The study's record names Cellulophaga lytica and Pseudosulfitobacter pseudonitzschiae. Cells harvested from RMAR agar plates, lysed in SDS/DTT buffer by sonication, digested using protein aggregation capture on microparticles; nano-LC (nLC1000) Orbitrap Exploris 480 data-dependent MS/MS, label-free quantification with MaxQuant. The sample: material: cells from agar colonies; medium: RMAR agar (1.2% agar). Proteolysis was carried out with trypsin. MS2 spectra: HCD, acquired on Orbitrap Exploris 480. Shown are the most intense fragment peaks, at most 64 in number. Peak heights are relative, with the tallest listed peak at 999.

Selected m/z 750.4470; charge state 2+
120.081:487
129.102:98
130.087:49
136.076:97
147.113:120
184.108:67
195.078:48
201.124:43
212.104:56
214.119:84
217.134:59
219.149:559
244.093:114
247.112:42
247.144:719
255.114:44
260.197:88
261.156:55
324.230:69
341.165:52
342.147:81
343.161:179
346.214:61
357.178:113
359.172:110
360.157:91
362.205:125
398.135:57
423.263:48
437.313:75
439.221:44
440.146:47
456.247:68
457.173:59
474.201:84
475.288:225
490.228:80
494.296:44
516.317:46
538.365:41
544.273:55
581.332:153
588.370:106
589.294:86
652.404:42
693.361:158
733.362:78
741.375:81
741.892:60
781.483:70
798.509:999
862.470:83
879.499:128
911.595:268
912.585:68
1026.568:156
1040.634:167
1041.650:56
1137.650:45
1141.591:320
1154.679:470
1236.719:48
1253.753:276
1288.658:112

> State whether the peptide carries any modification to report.
The answer is no.

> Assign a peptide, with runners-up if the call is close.
VFVNELPLILTNK
Confidence: confident, 99%
Lower-ranked matches: none in contention

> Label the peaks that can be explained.
120.081 -> F immonium, 129.102 -> y1-H2O, 130.087 -> y1-NH3, 147.113 -> y1, 214.119 -> int VN, 219.149 -> a2, 244.093 -> int NE, 247.144 -> b2, 261.156 -> y2, 324.230 -> int LPL, 343.161 -> int VNE, 346.214 -> b3, 357.178 -> int NEL, 362.205 -> y3, 437.313 -> int LPLI, 456.247 -> int VNEL, 475.288 -> y4, 490.228 -> int FVNE, 538.365 -> int PLILT, 588.370 -> y5, 589.294 -> b5, 652.404 -> int PLILTN, 781.483 -> y7-NH3, 798.509 -> y7, 911.595 -> y8, 1040.634 -> y9, 1137.650 -> y10-NH3, 1154.679 -> y10, 1236.719 -> y11-NH3, 1253.753 -> y11
Likely interfering peptide: NPFDFQGISAYIK (2+), giving 212.104 -> b2, 260.197 -> y2, 359.172 -> b3, 423.263 -> y3, 474.201 -> b4, 494.296 -> y4, 581.332 -> y5, 879.499 -> y8, 1026.568 -> y9, 1141.591 -> y10, 1288.658 -> y11